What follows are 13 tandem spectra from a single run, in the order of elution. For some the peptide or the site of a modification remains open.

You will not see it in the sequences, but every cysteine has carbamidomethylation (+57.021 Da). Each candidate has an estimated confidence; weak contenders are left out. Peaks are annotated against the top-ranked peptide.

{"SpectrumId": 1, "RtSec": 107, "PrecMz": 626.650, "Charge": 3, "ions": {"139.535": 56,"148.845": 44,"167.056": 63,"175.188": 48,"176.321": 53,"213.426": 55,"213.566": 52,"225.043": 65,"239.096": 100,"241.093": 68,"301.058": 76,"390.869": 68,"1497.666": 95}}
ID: no peptide assigned

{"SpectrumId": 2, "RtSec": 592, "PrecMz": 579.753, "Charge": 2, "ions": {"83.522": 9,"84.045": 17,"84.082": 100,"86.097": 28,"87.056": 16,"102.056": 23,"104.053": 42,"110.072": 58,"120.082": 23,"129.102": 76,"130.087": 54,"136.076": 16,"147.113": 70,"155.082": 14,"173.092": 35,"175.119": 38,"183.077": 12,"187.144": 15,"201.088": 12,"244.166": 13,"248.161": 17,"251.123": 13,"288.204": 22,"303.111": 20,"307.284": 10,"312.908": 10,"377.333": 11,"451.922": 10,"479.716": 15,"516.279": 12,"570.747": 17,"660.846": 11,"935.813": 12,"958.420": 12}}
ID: unknown

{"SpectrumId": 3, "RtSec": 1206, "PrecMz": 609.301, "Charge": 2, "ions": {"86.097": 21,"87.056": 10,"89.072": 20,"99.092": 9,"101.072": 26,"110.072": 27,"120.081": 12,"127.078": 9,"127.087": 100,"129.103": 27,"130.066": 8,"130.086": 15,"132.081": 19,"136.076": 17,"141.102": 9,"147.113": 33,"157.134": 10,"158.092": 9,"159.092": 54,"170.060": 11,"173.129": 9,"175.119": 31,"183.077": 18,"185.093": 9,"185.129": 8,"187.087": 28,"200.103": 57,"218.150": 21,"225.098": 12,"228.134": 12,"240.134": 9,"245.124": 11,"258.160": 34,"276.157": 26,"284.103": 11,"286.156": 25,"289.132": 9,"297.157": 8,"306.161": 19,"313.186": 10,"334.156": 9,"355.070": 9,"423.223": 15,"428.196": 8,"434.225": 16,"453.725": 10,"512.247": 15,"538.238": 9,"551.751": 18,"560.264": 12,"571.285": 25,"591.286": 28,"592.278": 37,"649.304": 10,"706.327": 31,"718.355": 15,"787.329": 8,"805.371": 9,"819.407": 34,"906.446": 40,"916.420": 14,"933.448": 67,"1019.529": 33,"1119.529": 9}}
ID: unknown

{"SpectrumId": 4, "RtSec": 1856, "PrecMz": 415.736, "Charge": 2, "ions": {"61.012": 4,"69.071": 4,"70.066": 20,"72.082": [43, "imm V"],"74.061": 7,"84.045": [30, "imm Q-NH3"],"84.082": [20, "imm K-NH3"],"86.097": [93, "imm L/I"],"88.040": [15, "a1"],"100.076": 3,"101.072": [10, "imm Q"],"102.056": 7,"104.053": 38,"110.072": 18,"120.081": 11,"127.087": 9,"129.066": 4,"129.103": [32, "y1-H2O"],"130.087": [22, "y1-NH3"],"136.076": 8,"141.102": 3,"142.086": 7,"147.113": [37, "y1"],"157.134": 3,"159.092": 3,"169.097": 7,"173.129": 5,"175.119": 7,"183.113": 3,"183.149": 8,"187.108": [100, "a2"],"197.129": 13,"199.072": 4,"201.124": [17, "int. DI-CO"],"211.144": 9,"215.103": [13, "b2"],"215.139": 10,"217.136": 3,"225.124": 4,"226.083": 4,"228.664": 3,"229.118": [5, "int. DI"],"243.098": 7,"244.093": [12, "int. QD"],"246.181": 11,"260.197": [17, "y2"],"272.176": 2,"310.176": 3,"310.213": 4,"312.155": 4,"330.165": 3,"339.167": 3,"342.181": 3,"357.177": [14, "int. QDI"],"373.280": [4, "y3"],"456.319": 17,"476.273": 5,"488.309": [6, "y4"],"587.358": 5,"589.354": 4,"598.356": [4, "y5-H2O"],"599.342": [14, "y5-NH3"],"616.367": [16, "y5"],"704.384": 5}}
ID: DVQDIIK
Certainty: fairly confident
Bond coverage: 5 of 6

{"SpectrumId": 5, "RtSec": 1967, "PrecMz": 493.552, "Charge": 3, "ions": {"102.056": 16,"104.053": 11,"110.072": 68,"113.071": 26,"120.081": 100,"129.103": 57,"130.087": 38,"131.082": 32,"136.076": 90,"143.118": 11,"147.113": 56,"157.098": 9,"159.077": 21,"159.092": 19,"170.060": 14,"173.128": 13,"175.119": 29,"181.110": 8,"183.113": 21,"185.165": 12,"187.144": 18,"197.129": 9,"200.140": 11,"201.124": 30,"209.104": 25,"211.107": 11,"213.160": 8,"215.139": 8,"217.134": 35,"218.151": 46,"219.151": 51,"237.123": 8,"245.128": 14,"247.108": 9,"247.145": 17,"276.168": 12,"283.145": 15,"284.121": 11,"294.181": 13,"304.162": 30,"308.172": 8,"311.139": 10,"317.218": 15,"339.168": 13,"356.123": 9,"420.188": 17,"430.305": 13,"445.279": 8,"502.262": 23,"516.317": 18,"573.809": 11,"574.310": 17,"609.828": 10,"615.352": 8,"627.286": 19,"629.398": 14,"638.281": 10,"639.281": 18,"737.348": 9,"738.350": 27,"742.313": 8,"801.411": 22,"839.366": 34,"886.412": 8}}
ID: no peptide assigned

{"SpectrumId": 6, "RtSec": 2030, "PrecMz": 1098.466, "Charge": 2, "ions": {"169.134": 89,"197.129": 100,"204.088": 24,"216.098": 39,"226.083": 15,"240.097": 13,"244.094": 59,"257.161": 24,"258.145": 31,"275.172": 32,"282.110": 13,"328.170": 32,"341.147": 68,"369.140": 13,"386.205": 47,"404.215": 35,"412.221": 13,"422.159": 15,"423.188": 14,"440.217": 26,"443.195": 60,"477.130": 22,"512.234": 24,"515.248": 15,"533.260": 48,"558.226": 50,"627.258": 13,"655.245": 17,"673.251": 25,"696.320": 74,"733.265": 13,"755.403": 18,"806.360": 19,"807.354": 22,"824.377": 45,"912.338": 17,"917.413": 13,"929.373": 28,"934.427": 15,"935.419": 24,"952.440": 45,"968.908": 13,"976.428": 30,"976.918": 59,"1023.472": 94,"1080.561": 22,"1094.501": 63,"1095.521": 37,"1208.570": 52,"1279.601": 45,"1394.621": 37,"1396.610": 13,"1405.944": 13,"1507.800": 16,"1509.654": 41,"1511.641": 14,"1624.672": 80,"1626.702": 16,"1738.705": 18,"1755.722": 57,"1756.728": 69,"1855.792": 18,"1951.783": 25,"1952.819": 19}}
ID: unknown

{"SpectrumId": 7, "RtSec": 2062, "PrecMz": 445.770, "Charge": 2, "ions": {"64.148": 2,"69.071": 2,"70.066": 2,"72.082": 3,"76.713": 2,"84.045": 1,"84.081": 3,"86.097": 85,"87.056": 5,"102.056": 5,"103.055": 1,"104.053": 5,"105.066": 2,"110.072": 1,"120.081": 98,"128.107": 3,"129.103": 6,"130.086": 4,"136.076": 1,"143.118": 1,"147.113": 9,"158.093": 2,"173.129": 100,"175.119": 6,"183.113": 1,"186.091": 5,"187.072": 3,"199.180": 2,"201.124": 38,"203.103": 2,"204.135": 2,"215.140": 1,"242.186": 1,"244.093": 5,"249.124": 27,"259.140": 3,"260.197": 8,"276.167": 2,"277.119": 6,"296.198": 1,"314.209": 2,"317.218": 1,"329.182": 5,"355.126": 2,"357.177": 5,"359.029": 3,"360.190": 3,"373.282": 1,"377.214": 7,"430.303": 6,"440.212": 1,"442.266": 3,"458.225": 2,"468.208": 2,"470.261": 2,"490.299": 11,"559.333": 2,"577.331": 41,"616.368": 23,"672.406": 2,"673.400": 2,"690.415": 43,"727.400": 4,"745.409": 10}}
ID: no reliable match

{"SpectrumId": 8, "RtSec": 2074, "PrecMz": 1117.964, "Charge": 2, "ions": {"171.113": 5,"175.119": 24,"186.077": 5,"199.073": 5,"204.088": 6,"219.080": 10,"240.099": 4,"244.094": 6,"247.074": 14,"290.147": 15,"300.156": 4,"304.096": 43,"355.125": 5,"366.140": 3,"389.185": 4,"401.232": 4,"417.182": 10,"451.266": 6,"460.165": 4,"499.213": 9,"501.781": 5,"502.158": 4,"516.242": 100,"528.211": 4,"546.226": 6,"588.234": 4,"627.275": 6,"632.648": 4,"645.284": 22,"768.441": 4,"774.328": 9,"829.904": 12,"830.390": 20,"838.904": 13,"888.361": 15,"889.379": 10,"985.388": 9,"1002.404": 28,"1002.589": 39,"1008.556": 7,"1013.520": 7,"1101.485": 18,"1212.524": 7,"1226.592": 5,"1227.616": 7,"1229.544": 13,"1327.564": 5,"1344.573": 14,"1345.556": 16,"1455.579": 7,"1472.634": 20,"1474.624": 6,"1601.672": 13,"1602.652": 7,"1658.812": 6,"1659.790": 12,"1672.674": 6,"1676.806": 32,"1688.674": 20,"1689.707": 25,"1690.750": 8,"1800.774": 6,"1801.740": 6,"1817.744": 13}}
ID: unassigned

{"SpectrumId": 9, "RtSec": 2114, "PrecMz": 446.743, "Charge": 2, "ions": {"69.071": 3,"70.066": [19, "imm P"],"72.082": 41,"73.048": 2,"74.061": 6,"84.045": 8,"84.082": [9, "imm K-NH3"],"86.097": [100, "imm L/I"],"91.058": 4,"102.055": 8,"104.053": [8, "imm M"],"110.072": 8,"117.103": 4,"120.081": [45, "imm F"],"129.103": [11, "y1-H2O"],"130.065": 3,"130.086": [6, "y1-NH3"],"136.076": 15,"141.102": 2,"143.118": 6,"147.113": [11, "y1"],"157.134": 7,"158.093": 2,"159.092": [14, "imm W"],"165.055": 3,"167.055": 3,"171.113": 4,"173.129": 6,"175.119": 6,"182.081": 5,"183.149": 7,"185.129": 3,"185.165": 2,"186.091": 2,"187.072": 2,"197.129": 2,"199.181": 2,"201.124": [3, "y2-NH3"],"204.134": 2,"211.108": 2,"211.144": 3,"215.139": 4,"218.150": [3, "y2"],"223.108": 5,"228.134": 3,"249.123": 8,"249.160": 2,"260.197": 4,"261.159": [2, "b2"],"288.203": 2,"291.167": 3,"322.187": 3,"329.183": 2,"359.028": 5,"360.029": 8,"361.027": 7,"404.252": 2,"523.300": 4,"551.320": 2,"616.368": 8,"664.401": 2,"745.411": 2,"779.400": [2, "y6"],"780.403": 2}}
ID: LFWMPAK
Certainty: doubtful
Close rivals: FEGEGLLK (doubtful)
Another precursor seems to contribute: VQIFLSGK, charge 2, m/z 446.27; its peaks: y2 204.134, b2 228.134, y3 291.167, y4 404.252, y5 551.320, y6 664.401

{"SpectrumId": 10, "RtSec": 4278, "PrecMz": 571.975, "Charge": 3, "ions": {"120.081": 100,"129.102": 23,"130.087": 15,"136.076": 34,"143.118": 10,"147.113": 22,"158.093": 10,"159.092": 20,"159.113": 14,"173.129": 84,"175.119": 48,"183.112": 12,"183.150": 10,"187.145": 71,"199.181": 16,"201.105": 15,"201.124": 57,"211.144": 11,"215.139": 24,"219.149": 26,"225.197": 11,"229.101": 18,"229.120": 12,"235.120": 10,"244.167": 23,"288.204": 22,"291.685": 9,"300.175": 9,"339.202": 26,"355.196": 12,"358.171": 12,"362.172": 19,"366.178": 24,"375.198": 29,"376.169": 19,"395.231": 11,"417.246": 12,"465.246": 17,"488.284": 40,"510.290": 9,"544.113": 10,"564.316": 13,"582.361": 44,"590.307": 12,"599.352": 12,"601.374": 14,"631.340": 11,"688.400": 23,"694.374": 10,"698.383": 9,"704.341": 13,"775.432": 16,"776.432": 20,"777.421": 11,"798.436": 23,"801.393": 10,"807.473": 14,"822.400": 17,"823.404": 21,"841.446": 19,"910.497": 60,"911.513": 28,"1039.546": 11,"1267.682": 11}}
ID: not identified

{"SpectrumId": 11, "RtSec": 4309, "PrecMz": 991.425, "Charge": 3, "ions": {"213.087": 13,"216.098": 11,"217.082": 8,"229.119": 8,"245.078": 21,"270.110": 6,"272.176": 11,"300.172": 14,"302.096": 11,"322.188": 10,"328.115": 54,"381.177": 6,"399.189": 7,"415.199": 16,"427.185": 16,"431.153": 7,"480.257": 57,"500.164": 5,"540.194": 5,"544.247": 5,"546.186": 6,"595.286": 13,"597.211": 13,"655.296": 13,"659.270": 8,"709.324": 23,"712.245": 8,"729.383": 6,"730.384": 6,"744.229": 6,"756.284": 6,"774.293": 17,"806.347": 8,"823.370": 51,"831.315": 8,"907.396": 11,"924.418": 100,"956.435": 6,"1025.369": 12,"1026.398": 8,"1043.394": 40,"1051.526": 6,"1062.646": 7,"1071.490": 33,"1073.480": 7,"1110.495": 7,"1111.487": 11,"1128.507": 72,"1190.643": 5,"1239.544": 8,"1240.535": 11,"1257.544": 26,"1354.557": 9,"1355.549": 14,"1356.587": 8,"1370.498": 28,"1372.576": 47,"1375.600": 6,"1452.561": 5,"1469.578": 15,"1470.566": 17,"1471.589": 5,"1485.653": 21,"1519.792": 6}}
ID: unassigned

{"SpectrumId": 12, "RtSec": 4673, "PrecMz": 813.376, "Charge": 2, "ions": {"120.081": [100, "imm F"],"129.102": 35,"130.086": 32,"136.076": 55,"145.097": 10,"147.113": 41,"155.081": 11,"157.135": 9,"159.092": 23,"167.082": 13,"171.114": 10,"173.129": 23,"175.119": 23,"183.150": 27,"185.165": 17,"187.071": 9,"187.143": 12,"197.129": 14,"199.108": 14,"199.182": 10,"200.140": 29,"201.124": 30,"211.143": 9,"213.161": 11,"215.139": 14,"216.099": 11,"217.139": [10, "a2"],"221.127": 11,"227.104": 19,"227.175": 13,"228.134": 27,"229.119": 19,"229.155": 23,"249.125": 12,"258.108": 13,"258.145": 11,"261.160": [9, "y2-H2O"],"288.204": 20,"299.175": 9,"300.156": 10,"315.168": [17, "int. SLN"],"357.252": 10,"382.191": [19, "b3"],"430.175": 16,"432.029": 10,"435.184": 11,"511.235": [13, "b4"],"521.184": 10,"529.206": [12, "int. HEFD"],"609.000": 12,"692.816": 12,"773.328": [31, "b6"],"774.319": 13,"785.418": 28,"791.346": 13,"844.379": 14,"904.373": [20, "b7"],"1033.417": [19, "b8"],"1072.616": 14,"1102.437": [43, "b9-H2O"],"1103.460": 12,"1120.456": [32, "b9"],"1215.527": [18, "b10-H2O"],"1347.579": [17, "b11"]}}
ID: MIHEFDMESLNIF
Certainty: fairly confident
Bond coverage: 7 of 12

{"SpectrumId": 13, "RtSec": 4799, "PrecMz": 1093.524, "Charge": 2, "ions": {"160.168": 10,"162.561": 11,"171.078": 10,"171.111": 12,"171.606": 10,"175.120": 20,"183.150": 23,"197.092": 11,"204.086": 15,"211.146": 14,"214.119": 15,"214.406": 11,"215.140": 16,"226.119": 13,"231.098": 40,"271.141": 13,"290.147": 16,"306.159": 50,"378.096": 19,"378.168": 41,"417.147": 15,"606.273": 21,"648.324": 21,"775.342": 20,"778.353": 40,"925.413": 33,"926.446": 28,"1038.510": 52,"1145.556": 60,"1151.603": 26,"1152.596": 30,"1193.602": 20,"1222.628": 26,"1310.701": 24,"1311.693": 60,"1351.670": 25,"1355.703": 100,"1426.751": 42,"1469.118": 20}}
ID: no confident match

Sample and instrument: The runs appear to be proteomic (1 µg total) injections of what may be sand samples, possibly extracted with acetic acid. They fall into two groups (e1 and e2) with three runs each. Apparently 1 µg total protein injected on a Q Exactive with a 12 cm column at room temperature; acetic acid may have been used in extraction. Proteins were subjected to digestion with trypsin. Acquired with HCD fragmentation.